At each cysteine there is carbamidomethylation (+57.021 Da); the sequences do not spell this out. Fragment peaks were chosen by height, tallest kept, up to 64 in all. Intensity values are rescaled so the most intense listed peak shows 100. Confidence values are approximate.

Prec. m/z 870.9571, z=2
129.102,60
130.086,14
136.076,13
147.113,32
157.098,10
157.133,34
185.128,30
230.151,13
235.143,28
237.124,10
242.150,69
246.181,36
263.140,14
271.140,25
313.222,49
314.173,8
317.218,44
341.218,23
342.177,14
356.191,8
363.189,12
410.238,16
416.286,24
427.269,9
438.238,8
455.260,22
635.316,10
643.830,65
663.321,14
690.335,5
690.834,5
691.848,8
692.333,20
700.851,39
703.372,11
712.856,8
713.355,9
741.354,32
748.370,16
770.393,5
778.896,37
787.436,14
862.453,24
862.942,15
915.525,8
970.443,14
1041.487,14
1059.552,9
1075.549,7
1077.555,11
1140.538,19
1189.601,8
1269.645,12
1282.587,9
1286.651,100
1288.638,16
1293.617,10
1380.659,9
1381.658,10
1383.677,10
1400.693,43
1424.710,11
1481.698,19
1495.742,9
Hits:
1. AIGVNPNCKNQEVAVK, 0.99
Calculated mass: 1739.8989 Da
Stretches of unproven order: A1-I2, N10-E12
Marked peaks: y1 147.113, y2 246.181, y3 317.218, y4 416.286, y7 787.436, y8 915.525, y9 1075.549, y10 1189.601, y11 1286.651, y11++ 643.830, y12 1400.693, y12++ 700.851, y14++ 778.896, b2 185.128, b3 242.150, b4 341.218, b5 455.260, b12++ 663.321, b13++ 712.856, b14 1495.742, b14++ 748.370, y1-H2O 129.102, y1-NH3 130.086, y11-NH3++ 635.316, y12-NH3 1383.677, y12-H2O++ 691.848, y12-NH3++ 692.333, b5-NH3 438.238, a2 157.133, a4 313.222, a5 427.269, internal-GV 157.098, internal-GVN 271.140, b13++ 13C 713.355

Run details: Protease for the digest: trypsin.